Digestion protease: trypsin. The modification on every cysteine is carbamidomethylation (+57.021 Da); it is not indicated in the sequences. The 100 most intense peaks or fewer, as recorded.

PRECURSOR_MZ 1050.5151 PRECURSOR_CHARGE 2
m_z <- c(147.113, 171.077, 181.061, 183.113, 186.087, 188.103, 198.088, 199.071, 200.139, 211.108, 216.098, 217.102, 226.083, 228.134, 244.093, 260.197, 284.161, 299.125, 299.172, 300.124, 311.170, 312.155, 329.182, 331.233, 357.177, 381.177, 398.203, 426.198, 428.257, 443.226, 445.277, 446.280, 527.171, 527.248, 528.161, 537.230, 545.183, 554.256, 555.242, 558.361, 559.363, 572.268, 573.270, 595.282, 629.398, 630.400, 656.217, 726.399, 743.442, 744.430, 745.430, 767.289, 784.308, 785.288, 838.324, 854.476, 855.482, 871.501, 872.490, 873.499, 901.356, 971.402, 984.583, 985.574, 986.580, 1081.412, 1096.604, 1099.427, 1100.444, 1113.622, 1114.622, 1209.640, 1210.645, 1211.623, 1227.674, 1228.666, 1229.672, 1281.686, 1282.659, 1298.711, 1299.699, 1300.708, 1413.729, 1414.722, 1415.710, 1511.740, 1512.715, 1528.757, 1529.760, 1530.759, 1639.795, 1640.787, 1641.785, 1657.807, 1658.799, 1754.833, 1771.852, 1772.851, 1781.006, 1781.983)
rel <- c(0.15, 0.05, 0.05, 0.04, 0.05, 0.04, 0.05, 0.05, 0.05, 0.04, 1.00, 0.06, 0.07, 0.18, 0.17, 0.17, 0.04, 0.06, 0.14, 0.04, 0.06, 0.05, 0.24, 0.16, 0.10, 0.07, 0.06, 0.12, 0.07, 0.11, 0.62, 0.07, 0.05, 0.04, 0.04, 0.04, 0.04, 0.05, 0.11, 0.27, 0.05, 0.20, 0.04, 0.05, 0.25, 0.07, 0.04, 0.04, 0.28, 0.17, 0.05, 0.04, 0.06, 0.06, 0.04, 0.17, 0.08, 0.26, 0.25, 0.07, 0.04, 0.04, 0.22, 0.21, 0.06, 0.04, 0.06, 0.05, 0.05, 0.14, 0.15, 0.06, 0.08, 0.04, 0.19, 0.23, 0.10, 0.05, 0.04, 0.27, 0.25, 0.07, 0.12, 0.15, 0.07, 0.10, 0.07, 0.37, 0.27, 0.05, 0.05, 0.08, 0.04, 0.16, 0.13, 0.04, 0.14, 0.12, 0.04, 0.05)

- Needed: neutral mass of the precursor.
  A neutral mass of 2099.016 Da follows from (m/z − 1.00728) × 2.

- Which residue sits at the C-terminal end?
  Lysine (K)

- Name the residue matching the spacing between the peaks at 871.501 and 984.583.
  They sit 113.082 apart, and that matches leucine or isoleucine (L/I) (residue mass 113.084).

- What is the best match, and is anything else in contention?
  TNLNEN[Deamidated]DANEIQNAINALK
Chance of being right: 85%
Also possible: none

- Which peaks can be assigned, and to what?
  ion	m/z
y1	147.113
y2	260.197
y3	331.233
y4	445.277
y5	558.361
y6	629.398
y7	743.442
y8	871.501
y9	984.583
y10	1113.622
y11	1227.674
y12	1298.711
y13	1413.729
y14	1528.757
y15	1657.807
y16	1771.852
b2	216.098
b3	329.182
b4	443.226
b5	572.268
y8-NH3	854.476
y10-NH3	1096.604
y11-NH3	1210.645
y12-NH3	1281.686
y14-NH3	1511.740
y15-H2O	1639.795
y15-NH3	1640.787
y16-NH3	1754.833
b2-H2O	198.088
b2-NH3	199.071
b3-H2O	311.170
b3-NH3	312.155
b4-NH3	426.198
b5-H2O	554.256
b5-NH3	555.242
b7-H2O	784.308
b7-NH3	785.288
b10-NH3	1099.427
a2	188.103
int(AN)	186.087
int(NL-CO)	200.139
int(NE-H2O)	226.083
int(NL)	228.134
int(NE)	244.093
int(NAI)	299.172
int(LNE)	357.177
b2 M+1	217.102
y4 M+1	446.280
y5 M+1	559.363
b5 M+1	573.270
y6 M+1	630.400
y8-NH3 M+1	855.482
y10 M+1	1114.622
y13 M+1	1414.722
y14 M+1	1529.760
y14 M+2	1530.759
y15-NH3 M+1	1641.785
y15 M+1	1658.799
y16 M+1	1772.851